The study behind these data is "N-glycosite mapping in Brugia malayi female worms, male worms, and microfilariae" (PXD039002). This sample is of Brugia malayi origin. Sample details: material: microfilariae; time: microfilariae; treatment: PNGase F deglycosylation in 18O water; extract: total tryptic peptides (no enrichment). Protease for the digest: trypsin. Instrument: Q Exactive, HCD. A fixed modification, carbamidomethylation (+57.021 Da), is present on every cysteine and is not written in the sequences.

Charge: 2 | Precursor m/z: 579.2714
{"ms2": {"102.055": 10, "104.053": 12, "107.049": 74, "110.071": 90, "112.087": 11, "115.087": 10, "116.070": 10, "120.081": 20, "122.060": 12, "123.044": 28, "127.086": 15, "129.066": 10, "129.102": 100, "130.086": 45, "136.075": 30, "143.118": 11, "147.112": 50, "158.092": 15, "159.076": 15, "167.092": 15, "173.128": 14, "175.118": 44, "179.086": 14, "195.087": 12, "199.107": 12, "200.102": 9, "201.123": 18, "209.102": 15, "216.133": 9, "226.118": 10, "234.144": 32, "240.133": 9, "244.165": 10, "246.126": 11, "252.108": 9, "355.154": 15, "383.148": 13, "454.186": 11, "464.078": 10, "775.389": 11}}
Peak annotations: y1-H2O = 129.102 | immonium H = 110.071 | y1 = 147.112 | y1-NH3 = 130.086 | y2 = 234.144 | a4 = 355.154 | b4 = 383.148 | immonium M = 104.053 | y7 = 775.389 | b5 = 454.186 | y2-H2O = 216.133 | internal-GGH = 252.108
Best hit: MGGHAQLNDSK [90%]
Modifications: none | Formula: C46H76N16O17S | Calculated monoisotopic mass: 1156.5295 Da | Error: -1.1 ppm | Matched intensity: 46% | Backbone bonds with an ion: 4 of 10 | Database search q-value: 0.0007 | Observed mass: 1156.528 Da | Stretches of unproven order: M1-H4, Q6-D9